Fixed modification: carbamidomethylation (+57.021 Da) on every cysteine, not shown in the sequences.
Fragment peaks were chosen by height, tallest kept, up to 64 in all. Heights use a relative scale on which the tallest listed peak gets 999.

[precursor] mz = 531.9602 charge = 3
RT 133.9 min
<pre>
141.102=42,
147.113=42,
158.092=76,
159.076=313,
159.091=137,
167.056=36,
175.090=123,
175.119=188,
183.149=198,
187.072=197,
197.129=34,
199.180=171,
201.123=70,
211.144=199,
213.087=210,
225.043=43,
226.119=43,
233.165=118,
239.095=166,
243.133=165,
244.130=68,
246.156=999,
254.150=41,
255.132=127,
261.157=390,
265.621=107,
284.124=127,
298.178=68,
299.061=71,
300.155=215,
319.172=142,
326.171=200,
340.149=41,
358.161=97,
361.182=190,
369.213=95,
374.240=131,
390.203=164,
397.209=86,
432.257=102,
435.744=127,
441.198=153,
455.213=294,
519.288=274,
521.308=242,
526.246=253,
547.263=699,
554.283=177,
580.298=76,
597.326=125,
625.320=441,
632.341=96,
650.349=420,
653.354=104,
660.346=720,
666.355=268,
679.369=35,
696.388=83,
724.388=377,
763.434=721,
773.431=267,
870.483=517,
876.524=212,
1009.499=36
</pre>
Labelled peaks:
ion	m/z
y1 +R	175.119
y2 +A	246.156
y3 +D	361.182
y4 +W	547.263
y5 +I	660.346
y6 +L	773.431
y7 +P	870.483
y7²⁺	435.744
b3 +APD	284.124
b4 +I	397.209
b5 +E	526.246
b6 +V	625.320
b7 +V	724.388
y1-NH3	158.092
y4-NH3²⁺	265.621
a2	141.102
a4	369.213
a6	597.326
a7	696.388
internal DA-CO	159.076
internal PL-CO	183.149
internal DA	187.072
internal VP	197.129
internal PL	211.144
internal PD	213.087
internal IE	243.133
internal PDI	326.171
internal DIE-H2O	340.149
internal DIE	358.161
internal PDIE	455.213
internal PDIEV	554.283
internal PDIEVV	653.354
W immonium	159.091
Rank 1: APDIEVVPLIWDAR (very high, 99%)
Modified residues: none
Molecular formula: C74H116N18O21
Calculated monoisotopic mass: 1592.8562 Da
Precursor mass error: +1.6 ppm
Share of listed intensity explained: 62%
Bond coverage: 11 of 13
Protein: UgpQ protein (ugpQ, Q6MJG0)

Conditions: Experimental condition: organism: Bdellovibrio bacteriovorus; material: cells; extract: whole cell extract; method: Q Exactive, HCD, 120 min gradient. For digestion, trypsin was used. Fragmentation = HCD.